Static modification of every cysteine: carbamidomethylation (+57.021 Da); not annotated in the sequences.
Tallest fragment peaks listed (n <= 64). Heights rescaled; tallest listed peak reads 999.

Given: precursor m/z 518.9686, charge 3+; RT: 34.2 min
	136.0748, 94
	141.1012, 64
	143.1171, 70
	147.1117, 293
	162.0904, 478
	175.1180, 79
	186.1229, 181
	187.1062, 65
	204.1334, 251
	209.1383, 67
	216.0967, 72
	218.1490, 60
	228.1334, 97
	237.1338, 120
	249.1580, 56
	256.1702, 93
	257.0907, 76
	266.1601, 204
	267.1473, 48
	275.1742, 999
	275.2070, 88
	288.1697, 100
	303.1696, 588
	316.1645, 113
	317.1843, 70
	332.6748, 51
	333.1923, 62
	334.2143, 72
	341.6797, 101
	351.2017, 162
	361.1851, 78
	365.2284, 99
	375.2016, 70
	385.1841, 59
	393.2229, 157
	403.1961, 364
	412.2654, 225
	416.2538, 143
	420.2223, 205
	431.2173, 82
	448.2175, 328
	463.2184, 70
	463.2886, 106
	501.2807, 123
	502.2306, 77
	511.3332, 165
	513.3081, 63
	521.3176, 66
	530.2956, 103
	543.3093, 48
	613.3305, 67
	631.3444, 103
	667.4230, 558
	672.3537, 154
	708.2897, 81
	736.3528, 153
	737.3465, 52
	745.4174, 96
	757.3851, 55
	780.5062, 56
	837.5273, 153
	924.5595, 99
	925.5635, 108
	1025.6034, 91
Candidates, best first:
1. [Delta:H(2)C(2)]-IYINTSGIGVVHKK: 90%
Mods: an acetaldehyde adduct on the N-terminus | Theoretical neutral mass: 1553.8930 Da | Intensity explained: 54% | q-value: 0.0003 | Source protein: Hydrogenase expression/formation protein HypE (Fjoh_3902, A5FD00) | Precursor neutral mass: 1553.884 Da | Order not shown by the fragments: I1-Y2, G9-V10
Assignments: imm Y (136.0748) | y1 (147.1117) | VH-CO internal (209.1383) | NT internal (216.0967) | IN internal (228.1334) | VH internal (237.1338) | y4^2 (256.1702) | HK internal (266.1601) | a2 (275.1742) | y2 (275.2070) | b2 (303.1696) | y6^2 (334.2143) | VHK internal (365.2284) | GVVH internal (393.2229) | y3 (412.2654) | b3 (416.2538) | y4 (511.3332) | y10^2 (513.3081) | b4 (530.2956) | b5-H2O (613.3305) | b5 (631.3444) | y6 (667.4230) | b7-H2O (757.3851) | y7 (780.5062) | y8 (837.5273) | y9 (924.5595) | y9 13C (925.5635) | y10 (1025.6034)

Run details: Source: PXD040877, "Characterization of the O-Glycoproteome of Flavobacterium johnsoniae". The sample was prepared from Flavobacterium johnsoniae UW101. Recorded for this sample: strain: UW101; material: soluble fraction; extract: SDS-PAGE gel bands, trypsin digest. Enzymatic digestion was performed using trypsin. The peptides were measured on Orbitrap Fusion Lumos.